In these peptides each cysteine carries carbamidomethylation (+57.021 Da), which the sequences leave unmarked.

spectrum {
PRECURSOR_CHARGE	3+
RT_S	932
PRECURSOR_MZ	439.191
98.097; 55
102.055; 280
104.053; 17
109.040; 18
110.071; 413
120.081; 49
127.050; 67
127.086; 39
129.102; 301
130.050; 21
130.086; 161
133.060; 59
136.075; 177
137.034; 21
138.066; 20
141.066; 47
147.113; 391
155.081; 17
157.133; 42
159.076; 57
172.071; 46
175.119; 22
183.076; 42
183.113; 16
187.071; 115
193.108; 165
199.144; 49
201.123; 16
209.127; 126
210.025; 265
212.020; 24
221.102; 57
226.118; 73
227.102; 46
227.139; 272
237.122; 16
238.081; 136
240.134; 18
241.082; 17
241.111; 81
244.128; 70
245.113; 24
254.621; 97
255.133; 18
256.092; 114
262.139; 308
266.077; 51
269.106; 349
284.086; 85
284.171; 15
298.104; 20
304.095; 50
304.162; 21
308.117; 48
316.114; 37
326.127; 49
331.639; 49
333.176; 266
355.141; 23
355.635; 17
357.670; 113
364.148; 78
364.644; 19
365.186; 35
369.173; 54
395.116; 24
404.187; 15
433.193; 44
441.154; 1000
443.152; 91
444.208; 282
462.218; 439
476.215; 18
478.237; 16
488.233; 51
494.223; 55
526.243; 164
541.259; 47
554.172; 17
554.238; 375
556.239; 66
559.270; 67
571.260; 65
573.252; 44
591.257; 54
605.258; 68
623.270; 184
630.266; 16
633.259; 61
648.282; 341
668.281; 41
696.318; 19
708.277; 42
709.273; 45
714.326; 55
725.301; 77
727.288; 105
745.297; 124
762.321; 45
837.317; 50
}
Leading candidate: HMGDLNGEEADK, 99%
Modified residues: none; Share of listed intensity explained: 61%; Bond coverage: 10 of 11
Interpreted peaks: 147.113 = y1, 262.139 = y2, 333.176 = y3, 462.218 = y4, 591.257 = y5, 648.282 = y6, 762.321 = y7, 269.106 = b2, 326.127 = b3, 441.154 = b4, 554.238 = b5, 668.281 = b6, 725.301 = b7, 129.102 = y1-H2O, 130.086 = y1-NH3, 244.128 = y2-H2O, 245.113 = y2-NH3, 444.208 = y4-H2O, 573.252 = y5-H2O, 630.266 = y6-H2O, 745.297 = y7-NH3, 308.117 = b3-H2O, 708.277 = b7-NH3, 837.317 = b8-NH3, 241.111 = a2, 526.243 = a5, 159.076 = internal GE-CO, 172.071 = internal NG, 187.071 = internal GE, 298.104 = internal GEE-H2O, 304.095 = internal MGD, 316.114 = internal GEE, 102.055 = imm. E, 104.053 = imm. M, 110.071 = imm. H

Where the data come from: Source organism: Homo sapiens. Experimental condition: strain: K562; treatment: none (nuclear proteome); extract: nuclear extract, FASP digest; method: label-free, SAX fractionation; fraction: SAX pH 4. The enzyme used for digestion was trypsin. For these spectra the fragmentation method was HCD.